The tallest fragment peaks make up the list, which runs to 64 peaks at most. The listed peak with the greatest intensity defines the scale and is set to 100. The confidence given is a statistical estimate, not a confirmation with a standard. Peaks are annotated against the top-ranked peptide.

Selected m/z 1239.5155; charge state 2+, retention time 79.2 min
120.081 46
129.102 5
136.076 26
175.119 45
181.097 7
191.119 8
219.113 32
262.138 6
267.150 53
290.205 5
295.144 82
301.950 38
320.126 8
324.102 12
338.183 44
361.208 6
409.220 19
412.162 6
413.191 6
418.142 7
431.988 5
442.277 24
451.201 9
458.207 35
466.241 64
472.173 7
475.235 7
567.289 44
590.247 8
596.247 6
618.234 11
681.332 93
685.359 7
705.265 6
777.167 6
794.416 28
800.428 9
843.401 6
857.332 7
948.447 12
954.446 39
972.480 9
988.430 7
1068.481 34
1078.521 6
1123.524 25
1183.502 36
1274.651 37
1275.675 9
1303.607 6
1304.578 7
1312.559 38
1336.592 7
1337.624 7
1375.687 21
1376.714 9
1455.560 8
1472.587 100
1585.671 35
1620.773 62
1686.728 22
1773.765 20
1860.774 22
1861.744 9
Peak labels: y1 +R 175.12, y2 +Y 338.18, y3 +A 409.22, y4 +G 466.24, y5 +T 567.29, y6 +N 681.33, y7 +I 794.42, y8 +C(cam) 954.45, y9 +N 1068.48, y11 +ED 1312.56, y12 +C(cam) 1472.59, y13 +L 1585.67, y14 +T 1686.73, y15 +S 1773.77, y16 +S 1860.77, b2 +FF 295.14, b3 +Y 458.21, b4 +C(cam) 618.23, b5 +S 705.27, y12-17 1455.56, b8-18 988.43, a2 267.15, a4 590.25, internal YC(cam) 324.10, imm. F 120.08, imm. Y 136.08
Potential peptides:
1. FFYC(cam)SSTLC(cam)EDNC(cam)INTGAYR	firm
Mods: carbamidomethylation on C4, carbamidomethylation on C9 and carbamidomethylation on C13
Theoretical neutral mass: 2477.0086 Da
Precursor mass error: +3.2 ppm
Share of listed intensity explained: 66%
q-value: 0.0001
Protein match: Putative defensin-like protein 190 (At2g22807, Q2V467)
Precursor neutral mass: 2477.016 Da
Order not fixed by the main ion series: E10-D11

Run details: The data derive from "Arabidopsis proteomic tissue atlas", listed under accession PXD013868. Material from Arabidopsis thaliana was analysed. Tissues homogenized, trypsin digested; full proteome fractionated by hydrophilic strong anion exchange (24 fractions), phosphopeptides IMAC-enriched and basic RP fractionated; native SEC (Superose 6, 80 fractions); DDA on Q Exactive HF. Sample details: strain: Columbia-0; genotype: wild type. The proteins were cleaved with trypsin. For these measurements the instrument was Q Exactive HF and fragmentation was done by HCD.